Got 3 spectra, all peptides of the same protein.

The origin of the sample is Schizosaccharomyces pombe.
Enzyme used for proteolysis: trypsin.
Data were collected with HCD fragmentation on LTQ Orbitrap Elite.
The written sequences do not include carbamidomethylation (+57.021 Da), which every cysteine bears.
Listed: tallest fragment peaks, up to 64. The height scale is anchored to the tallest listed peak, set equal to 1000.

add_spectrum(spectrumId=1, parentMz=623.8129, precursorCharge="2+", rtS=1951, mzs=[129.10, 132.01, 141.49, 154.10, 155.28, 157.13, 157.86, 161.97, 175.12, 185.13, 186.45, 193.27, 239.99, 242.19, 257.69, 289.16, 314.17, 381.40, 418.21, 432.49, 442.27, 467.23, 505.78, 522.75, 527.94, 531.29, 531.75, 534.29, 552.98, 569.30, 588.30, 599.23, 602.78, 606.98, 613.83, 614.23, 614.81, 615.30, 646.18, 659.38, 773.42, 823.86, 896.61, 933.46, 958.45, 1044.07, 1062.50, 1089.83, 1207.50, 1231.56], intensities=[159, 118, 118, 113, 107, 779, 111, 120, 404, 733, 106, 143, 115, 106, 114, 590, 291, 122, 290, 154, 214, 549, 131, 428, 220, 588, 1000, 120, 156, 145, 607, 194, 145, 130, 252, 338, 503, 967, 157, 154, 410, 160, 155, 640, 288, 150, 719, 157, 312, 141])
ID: ALECNKLENR
ID confidence: 0.99
Other contenders: none in contention
Matched peaks: 157.13: a2 | 175.12: y1 | 185.13: b2 | 289.16: y2 | 314.17: b3 | 418.21: y3 | 467.23: y7++ | 522.75: y8-H2O++ | 531.29: y4 | 531.75: y8++ | 588.30: y9++ | 614.81: prec-H2O++ | 615.30: prec-NH3++ | 659.38: y5 | 773.42: y6 | 933.46: y7 | 958.45: b8 | 1062.50: y8

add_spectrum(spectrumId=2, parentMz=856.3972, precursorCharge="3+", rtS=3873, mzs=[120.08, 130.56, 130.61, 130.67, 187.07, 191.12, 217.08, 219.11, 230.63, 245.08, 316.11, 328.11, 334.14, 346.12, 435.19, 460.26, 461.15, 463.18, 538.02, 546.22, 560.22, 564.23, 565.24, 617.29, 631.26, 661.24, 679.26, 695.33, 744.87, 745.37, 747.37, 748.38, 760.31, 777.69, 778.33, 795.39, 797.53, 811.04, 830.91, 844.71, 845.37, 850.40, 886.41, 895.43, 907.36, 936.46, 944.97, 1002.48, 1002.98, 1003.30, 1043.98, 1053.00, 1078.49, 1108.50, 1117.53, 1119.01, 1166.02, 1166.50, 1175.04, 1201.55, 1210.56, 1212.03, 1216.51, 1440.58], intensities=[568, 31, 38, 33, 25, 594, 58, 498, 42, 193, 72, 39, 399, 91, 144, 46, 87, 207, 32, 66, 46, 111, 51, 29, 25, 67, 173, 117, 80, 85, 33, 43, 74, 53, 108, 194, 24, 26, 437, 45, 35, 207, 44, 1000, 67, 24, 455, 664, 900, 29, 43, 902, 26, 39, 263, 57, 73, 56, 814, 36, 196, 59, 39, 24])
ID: FADETDVEATVGVLEEDATDRER
ID confidence: 0.99
Other contenders: none in contention
Matched peaks: 120.08: imm F | 187.07: int. AD | 191.12: a2 | 217.08: int. TD | 219.11: b2 | 230.63: y3++ | 245.08: int. DE | 316.11: int. ADE | 328.11: int. DET-H2O | 334.14: b3 | 346.12: int. DET | 435.19: a4 | 460.26: y3 | 461.15: int. DETD | 463.18: b4 | 546.22: b5-H2O | 564.23: b5 | 617.29: y10++ | 661.24: b6-H2O | 679.26: b6 | 695.33: y12++ | 744.87: y13++ | 745.37: y13++ isotope | 747.37: y6 | 760.31: b7-H2O | 778.33: b7 | 795.39: y14++ | 830.91: y15++ | 845.37: y7-NH3 | 850.40: prec-H2O+++ | 886.41: y16-H2O++ | 895.43: y16++ | 907.36: b8 | 936.46: y17-NH3++ | 944.97: y17++ | 1002.48: y18++ | 1002.98: y18++ isotope | 1053.00: y19++ | 1108.50: y20-H2O++ | 1117.53: y20++ | 1166.02: y21-H2O++ | 1175.04: y21++ | 1201.55: y22-H2O++ | 1210.56: y22++

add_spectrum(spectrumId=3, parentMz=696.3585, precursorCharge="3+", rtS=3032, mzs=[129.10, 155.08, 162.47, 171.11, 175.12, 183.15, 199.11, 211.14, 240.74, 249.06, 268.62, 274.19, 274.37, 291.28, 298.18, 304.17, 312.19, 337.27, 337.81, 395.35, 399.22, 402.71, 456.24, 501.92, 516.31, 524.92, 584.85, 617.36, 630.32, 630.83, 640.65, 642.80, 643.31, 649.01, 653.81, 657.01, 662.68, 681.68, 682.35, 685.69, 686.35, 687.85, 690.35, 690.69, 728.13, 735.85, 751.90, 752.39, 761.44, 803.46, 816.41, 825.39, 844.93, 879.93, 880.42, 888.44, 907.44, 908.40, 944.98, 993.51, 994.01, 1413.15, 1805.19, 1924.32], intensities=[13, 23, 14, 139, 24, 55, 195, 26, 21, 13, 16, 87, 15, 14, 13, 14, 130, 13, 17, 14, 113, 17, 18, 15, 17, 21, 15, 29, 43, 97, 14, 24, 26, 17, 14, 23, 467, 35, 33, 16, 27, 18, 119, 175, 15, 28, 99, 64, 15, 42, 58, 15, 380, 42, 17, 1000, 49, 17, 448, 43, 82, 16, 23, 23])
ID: TPISGELEGREDSVTIEVR
ID confidence: 0.99
Other contenders: none in contention
Matched peaks: 171.11: a2 | 175.12: y1 | 183.15: int. PI-CO | 199.11: b2 | 211.14: int. PI | 274.19: y2 | 298.18: int. PIS | 312.19: b3 | 399.22: b4 | 456.24: b5 | 516.31: y4 | 617.36: y5 | 630.32: y17+++ | 630.83: y11++ | 642.80: b12++ | 643.31: b12++ isotope | 662.68: y18+++ | 686.35: y12-H2O++ | 690.35: prec-H2O+++ | 690.69: prec-NH3+++ | 735.85: b14++ | 803.46: y7 | 816.41: y14++ | 844.93: y15++ | 879.93: y16-NH3++ | 888.44: y16++ | 907.44: b17++ | 944.98: y17++ | 993.51: y18++ | 994.01: y18++ isotope

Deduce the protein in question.
Pre-mRNA-splicing factor cdc5 (cdc5, P39964).

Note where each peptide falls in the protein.
TPISGELEGREDSVTIEVR (368-386), FADETDVEATVGVLEEDATDRER (488-510), ALECNKLENR (669-678).

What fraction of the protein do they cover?
A total of 52 of 757 residues (7%).